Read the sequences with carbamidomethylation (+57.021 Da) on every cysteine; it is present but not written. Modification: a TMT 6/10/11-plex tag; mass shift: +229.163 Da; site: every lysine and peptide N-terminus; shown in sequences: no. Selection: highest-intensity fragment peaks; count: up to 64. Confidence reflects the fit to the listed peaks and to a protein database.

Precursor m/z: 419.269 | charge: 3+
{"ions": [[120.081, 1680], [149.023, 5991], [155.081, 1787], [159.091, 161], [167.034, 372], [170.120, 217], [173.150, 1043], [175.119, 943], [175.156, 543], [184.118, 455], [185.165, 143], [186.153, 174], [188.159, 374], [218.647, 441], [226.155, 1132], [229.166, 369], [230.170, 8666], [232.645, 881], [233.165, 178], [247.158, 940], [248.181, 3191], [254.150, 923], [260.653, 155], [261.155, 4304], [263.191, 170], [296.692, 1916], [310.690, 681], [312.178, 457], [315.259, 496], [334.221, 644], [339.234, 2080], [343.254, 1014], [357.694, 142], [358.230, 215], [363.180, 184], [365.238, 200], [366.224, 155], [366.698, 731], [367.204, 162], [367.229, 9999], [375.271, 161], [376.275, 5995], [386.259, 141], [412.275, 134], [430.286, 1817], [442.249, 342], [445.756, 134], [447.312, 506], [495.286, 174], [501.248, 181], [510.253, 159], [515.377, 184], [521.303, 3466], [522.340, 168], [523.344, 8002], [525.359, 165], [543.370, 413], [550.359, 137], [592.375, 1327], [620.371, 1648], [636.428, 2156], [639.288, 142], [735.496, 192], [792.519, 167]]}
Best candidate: HPGVIFK
ID confidence: very strong, 99%
Modified residues: only the fixed ones; Elemental formula: C55[13C]8H100N12[15N]2O12; Calculated monoisotopic mass: 1254.7854 Da; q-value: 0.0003; From protein: Zinc finger FYVE domain-containing protein 1 (ZFYVE1, Q9HBF4); Precursor neutral mass: 1254.785 Da; Residues the ladder does not order: none
Ion assignments:
- 367.229: b1
- 230.170: tag ion
- 523.344: y2
- 376.275: y1
- 261.155: b3++
- 521.303: b3
- 636.428: y3
- 339.234: a1
- 155.081: internal-PG
- 120.081: imm. F
- 620.371: b4
- 592.375: a4
- 254.150: internal-PGV
- 232.645: b2++
- 310.690: b4++
- 184.118: b1++
- 358.230: b5-H2O++
- 735.496: y4
- 792.519: y5

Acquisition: Derived from Homo sapiens. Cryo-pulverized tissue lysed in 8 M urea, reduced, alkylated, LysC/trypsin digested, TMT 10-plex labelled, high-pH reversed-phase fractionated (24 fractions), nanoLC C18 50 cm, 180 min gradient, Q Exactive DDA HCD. Experimental condition: material: lung tissue; clinical group: never-smoker lung adenocarcinoma without EGFR or ALK alteration; extract: tryptic peptides, high-pH reversed-phase fraction, global proteome; fraction: 23. Digestion of the proteins employed trypsin. MS/MS on Q Exactive, fragmentation by HCD.